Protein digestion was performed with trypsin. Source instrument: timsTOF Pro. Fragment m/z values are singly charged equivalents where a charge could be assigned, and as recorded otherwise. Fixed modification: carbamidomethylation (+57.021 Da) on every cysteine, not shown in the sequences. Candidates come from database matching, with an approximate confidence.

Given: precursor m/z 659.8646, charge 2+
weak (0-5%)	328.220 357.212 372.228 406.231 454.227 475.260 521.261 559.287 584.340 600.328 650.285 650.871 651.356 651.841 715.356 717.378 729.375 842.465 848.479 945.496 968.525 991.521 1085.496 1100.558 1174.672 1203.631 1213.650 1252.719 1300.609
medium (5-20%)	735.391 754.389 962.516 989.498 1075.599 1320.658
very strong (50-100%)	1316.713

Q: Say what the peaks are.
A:
y4	406.231
y5	521.261
y6	735.391
y7	848.479
y8	962.516
y9	1075.599
y10	1174.672
b4	357.212
b6	584.340
y6-H2O	717.378
y8-NH3	945.496
b5-NH3	454.227
prec-H2O++	650.871
prec-NH3++	651.356

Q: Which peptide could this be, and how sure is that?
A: SGVINLK[hydroxyisobutyryl]DATSK
Conf.: 90%

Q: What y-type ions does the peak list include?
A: y4, y5, y6, y7, y8, y9 and y10.

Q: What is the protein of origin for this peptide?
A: ATP synthase F(1) complex catalytic subunit beta, mitochondrial (Atp5f1b, P56480), residues 253 to 264.

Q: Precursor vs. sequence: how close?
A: The m/z should be 659.8643 in theory, so the error is +0.5 ppm.

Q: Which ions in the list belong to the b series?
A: b4 and b6.